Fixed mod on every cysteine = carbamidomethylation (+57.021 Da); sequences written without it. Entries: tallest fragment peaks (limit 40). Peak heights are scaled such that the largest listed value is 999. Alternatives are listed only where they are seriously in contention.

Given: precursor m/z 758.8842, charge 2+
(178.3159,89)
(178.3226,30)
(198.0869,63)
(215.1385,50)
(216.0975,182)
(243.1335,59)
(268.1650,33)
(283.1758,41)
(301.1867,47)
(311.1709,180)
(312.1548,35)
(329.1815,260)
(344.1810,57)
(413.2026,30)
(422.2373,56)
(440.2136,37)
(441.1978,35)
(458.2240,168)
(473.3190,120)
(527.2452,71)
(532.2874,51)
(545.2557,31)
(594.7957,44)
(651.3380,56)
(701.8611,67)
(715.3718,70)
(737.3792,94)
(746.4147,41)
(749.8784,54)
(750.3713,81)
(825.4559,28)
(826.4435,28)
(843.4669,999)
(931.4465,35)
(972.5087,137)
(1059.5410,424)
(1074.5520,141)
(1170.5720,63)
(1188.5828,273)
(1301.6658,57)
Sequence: [+43.0058]-ATLESEPGTDGLRK - 75% or none of these - 25%
Fragment assignments: b2-H2O 198.0869; internal-TL 215.1385; b2 216.0975; internal-LE 243.1335; a3 301.1867; b3-H2O 311.1709; b3 329.1815; internal-TLE 344.1810; y8++ 422.2373; b4-H2O 440.2136; b4 458.2240; y4 473.3190; b5-H2O 527.2452; b5 545.2557; y11++ 594.7957; y12++ 651.3380; y13++ 701.8611; y7 746.4147; p-H2O++ 749.8784; p-NH3++ 750.3713; y8-H2O 825.4559; y8-NH3 826.4435; y8 843.4669; y9 972.5087; y10 1059.5410; y11-H2O 1170.5720; y11 1188.5828; y12 1301.6658

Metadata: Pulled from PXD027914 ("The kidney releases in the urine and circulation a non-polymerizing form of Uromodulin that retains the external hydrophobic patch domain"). Conditions of this sample: organism: Homo sapiens; method: Orbitrap Fusion Lumos, trypsin digest, EThcD. Proteins were digested with trypsin. Fragmentation by HCD.